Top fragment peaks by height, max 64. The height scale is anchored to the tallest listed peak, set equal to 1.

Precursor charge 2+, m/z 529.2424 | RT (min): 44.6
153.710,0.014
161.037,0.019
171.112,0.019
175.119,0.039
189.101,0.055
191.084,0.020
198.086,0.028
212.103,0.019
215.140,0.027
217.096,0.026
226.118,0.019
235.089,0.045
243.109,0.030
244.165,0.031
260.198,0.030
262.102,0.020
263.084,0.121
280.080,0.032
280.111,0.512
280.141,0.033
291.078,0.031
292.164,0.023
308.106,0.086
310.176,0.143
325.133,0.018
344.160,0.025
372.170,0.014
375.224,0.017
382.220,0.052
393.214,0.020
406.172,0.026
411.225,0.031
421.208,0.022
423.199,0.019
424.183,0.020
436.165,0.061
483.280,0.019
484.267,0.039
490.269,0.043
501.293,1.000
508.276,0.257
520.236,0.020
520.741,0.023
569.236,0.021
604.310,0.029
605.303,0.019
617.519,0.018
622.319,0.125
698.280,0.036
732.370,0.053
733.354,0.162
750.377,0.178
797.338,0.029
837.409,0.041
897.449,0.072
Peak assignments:
ion	m/z
y2	310.176
y3	411.225
y4	508.276
y5	622.319
y6	750.377
y7	897.449
b2	308.106
b3	436.165
y2-H2O	292.164
y3-H2O	393.214
y4-H2O	490.269
y5-H2O	604.310
y6-H2O	732.370
y6-NH3	733.354
a2	280.111
precursor-H2O++	520.236
int(NP)	212.103
int(QN)	243.109
precursor-H2O++ 13C	520.741
ID: C(cam)FQNPTYK
Match confidence: 99%
Modified residues: carbamidomethylation on C1
Calculated monoisotopic mass: 1056.4699 Da
Explained intensity: 48%
Cleavages seen: 6 of 7
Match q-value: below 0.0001
Observed mass: 1056.470 Da
Residues whose order the peaks leave open: Y7-K8

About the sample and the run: Origin (species): Aquifex aeolicus. Recorded for this sample: strain: VF5; material: cells; medium: SME mineral medium with thiosulfate under H2/CO2; time: late exponential phase; extract: total protein extract (5% SDS), S-Trap digestion. For digestion, trypsin was used. Acquired on Q Exactive with HCD.